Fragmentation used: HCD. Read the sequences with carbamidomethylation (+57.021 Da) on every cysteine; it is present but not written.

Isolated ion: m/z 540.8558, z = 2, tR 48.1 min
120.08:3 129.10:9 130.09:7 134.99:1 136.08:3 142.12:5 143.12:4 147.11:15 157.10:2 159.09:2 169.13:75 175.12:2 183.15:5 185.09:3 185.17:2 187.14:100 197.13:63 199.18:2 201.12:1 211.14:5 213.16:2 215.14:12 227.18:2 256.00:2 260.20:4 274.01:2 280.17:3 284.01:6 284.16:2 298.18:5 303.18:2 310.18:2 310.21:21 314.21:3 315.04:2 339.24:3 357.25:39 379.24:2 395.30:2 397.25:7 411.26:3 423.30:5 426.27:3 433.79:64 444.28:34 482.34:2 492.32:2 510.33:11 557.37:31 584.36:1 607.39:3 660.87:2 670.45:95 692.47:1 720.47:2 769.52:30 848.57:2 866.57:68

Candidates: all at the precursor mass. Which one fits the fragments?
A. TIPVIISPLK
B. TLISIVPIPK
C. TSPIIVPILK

A, i.e. TIPVIISPLK.

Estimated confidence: secure, 99%
Peak identities:
129.10	y1-H2O
130.09	y1-NH3
147.11	y1
157.10	internal SP-CO
183.15	internal IP-CO
185.09	internal SP
185.17	internal VI-CO
187.14	a2
197.13	b2-H2O
199.18	internal II-CO
201.12	internal IS
211.14	internal IP
213.16	internal VI
215.14	b2
227.18	internal II
260.20	y2
280.17	internal ISP-H2O
298.18	internal ISP
310.21	internal IPV
314.21	internal IIS
339.24	y3-H2O
357.25	y3
411.26	b4
423.30	internal IPVI
426.27	y4-H2O
433.79	y8^2+
444.28	y4
510.33	internal PVIIS
557.37	y5
607.39	internal PVIISP
670.45	y6
769.52	y7
848.57	y8-H2O
866.57	y8